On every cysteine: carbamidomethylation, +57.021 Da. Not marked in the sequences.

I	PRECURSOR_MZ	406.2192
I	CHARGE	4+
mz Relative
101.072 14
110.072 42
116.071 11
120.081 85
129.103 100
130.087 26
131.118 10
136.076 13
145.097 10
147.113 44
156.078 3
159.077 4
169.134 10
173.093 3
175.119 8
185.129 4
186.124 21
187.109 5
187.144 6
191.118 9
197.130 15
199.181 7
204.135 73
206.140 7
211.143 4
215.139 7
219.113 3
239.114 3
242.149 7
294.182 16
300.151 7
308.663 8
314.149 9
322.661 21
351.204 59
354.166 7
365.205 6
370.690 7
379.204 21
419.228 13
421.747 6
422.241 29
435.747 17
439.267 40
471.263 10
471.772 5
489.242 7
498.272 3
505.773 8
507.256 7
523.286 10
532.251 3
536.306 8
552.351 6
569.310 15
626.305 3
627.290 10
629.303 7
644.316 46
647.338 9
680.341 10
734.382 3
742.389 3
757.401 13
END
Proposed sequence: KGGYTHILASATAFGK
Match confidence: probable
Lower-ranked matches: -
Modifications: none | Precursor mass error: -9.0 ppm | Bond coverage: 11 of 15 | Protein match: Probable electron transfer flavoprotein subunit alpha (NCU08004, Q7RVY2) | Residues: 116-131 | Measured neutral mass: 1620.848 Da
Ions assigned: 110.072 H immonium, 120.081 F immonium, 129.103 y1-18, 130.087 y1-17, 136.076 Y immonium, 145.097 internal-AT-28, 147.113 y1, 159.077 internal-AS, 173.093 internal-AT, 185.129 internal-LA, 186.124 b2, 187.109 y2-17, 191.118 internal-AF-28, 204.135 y2, 219.113 internal-AF, 239.114 internal-TH, 314.149 b6-17^2, 322.661 b6^2, 351.204 y3, 370.690 b7-17^2, 379.204 b7^2, 422.241 y4, 435.747 b8^2, 471.263 b9^2, 489.242 b5-18, 505.773 b10-18^2, 507.256 b5, 523.286 y5, 626.305 b6-18, 627.290 b6-17, 644.316 b6, 734.382 y8-18, 757.401 b7

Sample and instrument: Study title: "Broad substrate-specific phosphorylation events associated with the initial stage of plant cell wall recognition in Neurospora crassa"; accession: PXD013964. Taxon: Neurospora crassa. Recorded for this sample: strain: FGSC 2489; genotype: wild type; medium: Vogel's salts, pre-grown on 2% sucrose; treatment: cellobiose; dose: 0.5%; time: 2 minute. Peptides were generated by digestion with trypsin. Run on Q Exactive.